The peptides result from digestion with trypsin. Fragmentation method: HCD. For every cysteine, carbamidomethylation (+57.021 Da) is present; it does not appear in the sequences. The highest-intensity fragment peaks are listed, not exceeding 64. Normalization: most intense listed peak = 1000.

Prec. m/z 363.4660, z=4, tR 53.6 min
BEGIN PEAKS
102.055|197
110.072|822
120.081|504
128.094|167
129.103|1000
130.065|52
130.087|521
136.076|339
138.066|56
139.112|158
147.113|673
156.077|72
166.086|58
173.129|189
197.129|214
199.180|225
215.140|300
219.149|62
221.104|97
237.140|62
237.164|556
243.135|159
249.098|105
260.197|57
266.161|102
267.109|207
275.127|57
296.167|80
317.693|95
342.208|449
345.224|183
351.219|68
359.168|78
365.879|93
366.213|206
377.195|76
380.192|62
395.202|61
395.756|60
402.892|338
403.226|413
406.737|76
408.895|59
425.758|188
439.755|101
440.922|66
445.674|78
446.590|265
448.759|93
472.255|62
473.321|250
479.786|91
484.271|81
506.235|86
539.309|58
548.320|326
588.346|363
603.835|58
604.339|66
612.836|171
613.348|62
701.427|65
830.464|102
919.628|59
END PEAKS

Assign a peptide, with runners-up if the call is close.
LLEHKEIDGRLK (very high)

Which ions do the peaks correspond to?
147.113  y1 +K
260.197  y2 +L
473.321  y4 +GR
237.164  y4^2
588.346  y5 +D
701.427  y6 +I
351.219  y6^2
830.464  y7 +E
479.786  y8^2 +K
548.320  y9^2 +H
365.879  y9^3
612.836  y10^2 +E
408.895  y10^3
446.590  y11^3 +L
129.103  y1-H2O
130.087  y1-NH3
342.208  y6-H2O^2
406.737  y7-H2O^2
539.309  y9-H2O^2
603.835  y10-H2O^2
604.339  b5-NH3
199.180  a2
215.140  internal LE-CO
243.135  internal LE
249.098  internal EH-H2O
266.161  internal HK
267.109  internal EH
377.195  internal EHK-H2O
380.192  internal LEH
395.202  internal EHK
102.055  Imm-E
110.072  Imm-H

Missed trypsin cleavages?
The number of missed sites is 2: after K5 and R10.

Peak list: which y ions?
y1, y2, y4, y5, y6, y7, y8, y9, y10 and y11.

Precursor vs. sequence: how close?
Referenced to the computed m/z of 363.4649, the error is +3.1 ppm.